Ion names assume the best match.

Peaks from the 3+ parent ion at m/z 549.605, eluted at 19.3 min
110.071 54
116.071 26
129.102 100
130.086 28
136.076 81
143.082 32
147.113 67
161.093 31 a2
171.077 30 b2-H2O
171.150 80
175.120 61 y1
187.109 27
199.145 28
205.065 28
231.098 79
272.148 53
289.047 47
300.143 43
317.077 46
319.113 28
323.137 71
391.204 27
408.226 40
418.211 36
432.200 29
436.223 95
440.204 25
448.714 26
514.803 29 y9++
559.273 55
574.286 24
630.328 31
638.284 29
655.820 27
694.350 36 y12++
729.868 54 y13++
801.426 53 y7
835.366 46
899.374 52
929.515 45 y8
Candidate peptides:
#1 STAEDDVKDQQAIAR	strong, 90%
Mods: none
Explained intensity: 19%
Bond coverage: 6 of 14
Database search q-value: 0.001
From protein: LD23647p (Dmel\CG5787, Q9VK59)
Organism: Drosophila melanogaster
Residues whose order the peaks leave open: S1-T2, E4-D6, D9-A14

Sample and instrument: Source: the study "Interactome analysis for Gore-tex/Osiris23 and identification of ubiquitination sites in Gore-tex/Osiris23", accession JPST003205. Source species: Drosophila melanogaster. Recorded for this sample: strain: Schneider 2 (S2) cells; material: cultured cells; medium: Sf-900II serum-free medium. Cleavage enzyme: trypsin.